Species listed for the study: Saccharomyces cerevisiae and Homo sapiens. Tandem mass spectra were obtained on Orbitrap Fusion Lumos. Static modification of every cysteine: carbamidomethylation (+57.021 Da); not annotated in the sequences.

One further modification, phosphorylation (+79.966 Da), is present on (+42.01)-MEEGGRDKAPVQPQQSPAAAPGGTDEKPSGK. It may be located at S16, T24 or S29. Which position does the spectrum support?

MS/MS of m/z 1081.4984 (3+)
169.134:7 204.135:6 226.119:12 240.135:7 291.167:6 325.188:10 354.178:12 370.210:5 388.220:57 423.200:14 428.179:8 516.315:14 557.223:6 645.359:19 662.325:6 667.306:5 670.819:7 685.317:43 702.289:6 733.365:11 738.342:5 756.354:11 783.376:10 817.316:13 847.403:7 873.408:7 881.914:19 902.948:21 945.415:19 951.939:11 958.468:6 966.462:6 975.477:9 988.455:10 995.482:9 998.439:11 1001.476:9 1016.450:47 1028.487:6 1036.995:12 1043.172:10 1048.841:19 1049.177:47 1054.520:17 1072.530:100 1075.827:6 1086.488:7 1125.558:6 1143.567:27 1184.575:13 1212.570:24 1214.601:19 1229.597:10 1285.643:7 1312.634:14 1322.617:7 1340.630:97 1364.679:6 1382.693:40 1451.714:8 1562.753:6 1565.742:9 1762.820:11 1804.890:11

Site: S16. Peptide: (+42.01)-MEEGGRDKAPVQPQQS(+79.97)PAAAPGGTDEKPSGK. The site that agrees with y_11 at 1072.530, y_12 at 1143.567 and y_15 at 1382.693 is S16 and not T24. Supporting ion data: y_4 at 388.220, y_11 at 1072.530 and y_15 at 1382.693. Fit: S16, not S29.

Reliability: very strong
Peak assignments: 204.14 y_2; 291.17 y_3; 388.22 y_4; 516.32 y_5; 645.36 y_6; 975.48 y_10; 1072.53 y_11; 1143.57 y_12; 1214.60 y_13; 1285.64 y_14; 1382.69 y_15; 951.94 y_19^2; 702.29 b_6; 817.32 b_7; 945.42 b_8; 1016.45 b_9; 1212.57 b_11; 1340.63 b_12; 670.82 b_12^2; 1565.74 b_14; 783.38 b_14^2; 847.40 b_15^2; 370.21 y_4-18; 1054.52 y_11-18; 1125.56 y_12-18; 1364.68 y_15-18; 1451.71 y_16-98; 1804.89 y_19-98; 902.95 y_19-98^2; 998.44 b_9-18; 1322.62 b_12-18; 1762.82 b_16-98; 881.91 b_16-98^2; 1001.48 b_19-98^2; 1037.00 b_20-98^2; 988.46 a_9; 1184.58 a_11; 1312.63 a_12; 1048.84 precursor-98^3; 1075.83 precursor-17^3; 226.12 int(QP); 240.14 int(PAA); 325.19 int(PVQ); 354.18 int(QPQ); 428.18 int(PGGTD); 557.22 int(PGGTDE); 1049.18 precursor-98^3 M+1